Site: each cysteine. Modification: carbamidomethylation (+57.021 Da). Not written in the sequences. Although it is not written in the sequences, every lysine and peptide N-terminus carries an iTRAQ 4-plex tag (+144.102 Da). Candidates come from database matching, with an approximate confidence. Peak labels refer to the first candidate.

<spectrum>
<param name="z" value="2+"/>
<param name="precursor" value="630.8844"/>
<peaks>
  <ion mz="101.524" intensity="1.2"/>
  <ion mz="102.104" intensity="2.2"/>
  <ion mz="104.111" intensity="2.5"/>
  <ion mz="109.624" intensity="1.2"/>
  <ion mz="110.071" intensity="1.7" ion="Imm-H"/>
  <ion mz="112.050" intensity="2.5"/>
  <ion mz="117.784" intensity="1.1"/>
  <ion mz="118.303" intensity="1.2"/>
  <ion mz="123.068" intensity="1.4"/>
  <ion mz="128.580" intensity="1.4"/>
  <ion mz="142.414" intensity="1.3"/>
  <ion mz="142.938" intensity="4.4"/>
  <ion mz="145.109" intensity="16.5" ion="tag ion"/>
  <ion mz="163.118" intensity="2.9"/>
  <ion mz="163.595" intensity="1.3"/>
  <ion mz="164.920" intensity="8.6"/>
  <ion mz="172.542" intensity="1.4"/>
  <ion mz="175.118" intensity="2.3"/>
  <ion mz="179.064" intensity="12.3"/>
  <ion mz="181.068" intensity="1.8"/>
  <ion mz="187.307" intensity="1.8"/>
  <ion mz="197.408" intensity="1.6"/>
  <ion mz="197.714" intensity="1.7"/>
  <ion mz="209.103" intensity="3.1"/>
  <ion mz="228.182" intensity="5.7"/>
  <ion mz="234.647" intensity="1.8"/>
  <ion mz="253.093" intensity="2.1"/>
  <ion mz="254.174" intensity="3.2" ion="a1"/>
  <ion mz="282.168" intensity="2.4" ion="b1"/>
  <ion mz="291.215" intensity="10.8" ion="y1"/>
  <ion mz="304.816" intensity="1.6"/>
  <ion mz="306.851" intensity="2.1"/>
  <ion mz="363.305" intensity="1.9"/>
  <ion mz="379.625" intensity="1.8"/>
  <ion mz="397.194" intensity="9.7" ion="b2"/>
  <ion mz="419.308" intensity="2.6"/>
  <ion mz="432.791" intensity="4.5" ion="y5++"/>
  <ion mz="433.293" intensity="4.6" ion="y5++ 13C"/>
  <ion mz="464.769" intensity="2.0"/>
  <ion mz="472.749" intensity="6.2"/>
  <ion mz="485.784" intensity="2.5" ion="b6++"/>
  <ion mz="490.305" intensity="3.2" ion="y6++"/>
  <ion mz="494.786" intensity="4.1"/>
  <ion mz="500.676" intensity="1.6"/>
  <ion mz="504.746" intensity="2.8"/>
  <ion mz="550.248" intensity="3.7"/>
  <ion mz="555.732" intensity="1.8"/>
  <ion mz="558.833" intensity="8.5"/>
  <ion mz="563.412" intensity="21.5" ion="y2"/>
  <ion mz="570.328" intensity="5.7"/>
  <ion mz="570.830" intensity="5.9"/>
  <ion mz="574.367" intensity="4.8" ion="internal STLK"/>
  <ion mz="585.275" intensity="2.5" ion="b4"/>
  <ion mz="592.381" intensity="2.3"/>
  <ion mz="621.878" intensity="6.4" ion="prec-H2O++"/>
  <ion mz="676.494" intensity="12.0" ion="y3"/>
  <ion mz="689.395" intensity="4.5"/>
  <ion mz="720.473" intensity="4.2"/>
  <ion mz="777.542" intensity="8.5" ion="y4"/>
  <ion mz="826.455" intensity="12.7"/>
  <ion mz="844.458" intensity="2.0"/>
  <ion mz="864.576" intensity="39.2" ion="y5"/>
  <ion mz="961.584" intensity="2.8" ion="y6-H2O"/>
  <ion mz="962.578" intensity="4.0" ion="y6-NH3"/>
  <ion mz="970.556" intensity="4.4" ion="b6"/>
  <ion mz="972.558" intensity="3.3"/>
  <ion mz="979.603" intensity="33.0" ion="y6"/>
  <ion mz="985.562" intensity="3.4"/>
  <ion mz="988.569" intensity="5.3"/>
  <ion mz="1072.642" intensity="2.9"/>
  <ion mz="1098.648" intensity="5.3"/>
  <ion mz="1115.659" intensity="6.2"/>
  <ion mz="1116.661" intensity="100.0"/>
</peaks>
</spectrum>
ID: HDSTLKK
ID confidence: confident
Molecular formula: C47[13C]9H97N14[15N]3O15; Calculated mass: 1259.7563 Da; Precursor mass error: -1.6 ppm; Cleavages seen: 6 of 6; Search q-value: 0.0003; Neutral mass: 1259.754 Da

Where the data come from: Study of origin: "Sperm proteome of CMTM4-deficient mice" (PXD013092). organism=Mus musculus. Sample conditions: material: sperm; itraq mix: Cmtm4 knockout and wild type. For digestion, trypsin was used. Run on Q Exactive.